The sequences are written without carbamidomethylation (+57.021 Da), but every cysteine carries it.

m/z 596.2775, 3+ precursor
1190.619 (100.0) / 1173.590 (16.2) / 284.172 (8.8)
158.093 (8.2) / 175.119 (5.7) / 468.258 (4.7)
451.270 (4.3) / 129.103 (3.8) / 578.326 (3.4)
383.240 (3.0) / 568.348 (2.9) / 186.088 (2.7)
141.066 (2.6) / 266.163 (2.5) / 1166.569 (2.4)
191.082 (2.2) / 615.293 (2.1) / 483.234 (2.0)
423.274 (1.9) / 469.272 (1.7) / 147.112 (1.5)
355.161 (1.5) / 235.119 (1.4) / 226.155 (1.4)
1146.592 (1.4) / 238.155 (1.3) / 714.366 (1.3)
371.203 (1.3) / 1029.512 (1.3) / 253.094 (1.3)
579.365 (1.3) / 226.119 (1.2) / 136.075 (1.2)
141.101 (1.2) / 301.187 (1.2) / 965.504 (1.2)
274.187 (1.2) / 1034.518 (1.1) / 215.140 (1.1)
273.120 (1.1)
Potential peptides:
* NANSAYHDTVVM[+15.9949]PHSK: highly likely
Modifications: oxidation on M12; Chemical formula: C75H115N23O26S; Monoisotopic mass: 1785.8104 Da; Error: +0.1 ppm; Explained intensity: 16%; Cleavages seen: 8 of 15; Species: Streptomyces rimosus; Order not fixed by the main ion series: N1-A2, N3-Y6, D8-V10, H14-S15
Labelled peaks: 147.112 is y1+ | 371.203 is y3+ | 468.258 is y4+ | 615.293 is y5+ | 714.366 is y6+ | 1029.512 is y9+ | 1166.569 is y10+ | 186.088 is b2+ | 129.103 is y1-H2O+ | 226.119 is y4-NH3++ | 965.504 is y9-CH4SO+ | 158.093 is a2+ | 136.075 is Y immonium

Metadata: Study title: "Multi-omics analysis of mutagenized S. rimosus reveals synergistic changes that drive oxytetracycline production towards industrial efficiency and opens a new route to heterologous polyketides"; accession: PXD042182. Source organism: Streptomyces rimosus subsp. rimosus. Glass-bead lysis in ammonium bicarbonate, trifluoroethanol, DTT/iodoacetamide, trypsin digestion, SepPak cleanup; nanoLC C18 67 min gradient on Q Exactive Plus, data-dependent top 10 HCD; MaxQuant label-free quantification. Experimental condition: material: cells. Digestion of the proteins employed trypsin. The software merged each recognised isotope cluster into one peak at charge 1.